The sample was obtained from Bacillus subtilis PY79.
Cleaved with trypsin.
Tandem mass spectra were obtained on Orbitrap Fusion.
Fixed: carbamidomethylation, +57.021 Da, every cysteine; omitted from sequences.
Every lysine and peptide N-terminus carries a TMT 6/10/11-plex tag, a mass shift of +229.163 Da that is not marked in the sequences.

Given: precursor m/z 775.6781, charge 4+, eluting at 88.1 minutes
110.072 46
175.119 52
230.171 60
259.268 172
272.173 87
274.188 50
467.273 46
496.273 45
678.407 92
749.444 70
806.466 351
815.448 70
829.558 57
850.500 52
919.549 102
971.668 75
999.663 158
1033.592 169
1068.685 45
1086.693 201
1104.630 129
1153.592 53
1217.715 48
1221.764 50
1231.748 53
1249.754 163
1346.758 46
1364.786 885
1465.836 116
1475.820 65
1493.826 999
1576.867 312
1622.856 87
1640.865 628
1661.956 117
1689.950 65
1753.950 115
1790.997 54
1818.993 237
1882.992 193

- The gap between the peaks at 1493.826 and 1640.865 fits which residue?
  That is a gap of 147.039, so it matches methionine (M) with oxidation (residue mass 147.035).

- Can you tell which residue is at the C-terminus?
  Arginine (R).

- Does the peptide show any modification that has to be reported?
  Yes. On the peptide: oxidation on M10.

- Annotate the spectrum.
  175.119  y1 +R
272.173  y2 +P
678.407  y6
749.444  y7 +A
806.466  y8 +G
919.549  y9 +L
1033.592  y10 +N
1104.630  y11 +A
1217.715  y12 +L
1346.758  y13 +E
829.558  b3 +KLE
999.663  b5 +GI
1086.693  b6 +S
1249.754  b7 +Y
1364.786  b8 +D
1493.826  b9 +E
1640.865  b10 +M(+15.99)
1753.950  b11 +L
1882.992  b12 +E
1068.685  b6-H2O
1231.748  b7-H2O
1475.820  b9-H2O
1576.867  b10-CH4SO
1622.856  b10-H2O
1689.950  b11-CH4SO
1818.993  b12-CH4SO
971.668  a5
1221.764  a7
1465.836  a9
110.072  immonium H
230.171  whole tag

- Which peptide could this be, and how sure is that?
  {"KLEGISYDEM(+15.99)LELANLGAGVLHPR": 0.99}

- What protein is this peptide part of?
  Aspartokinase 2 (lysC, P08495), residues 191 to 214.

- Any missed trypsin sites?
  Count: 1. Location: after K1.

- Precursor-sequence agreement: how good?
  Error in ppm: -0.2 (calculated m/z 775.6783).

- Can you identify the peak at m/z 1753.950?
  m/z: 1753.950 | Ion: b11 | Description: the first 11 residues (KLEGISYDEML), charge 1+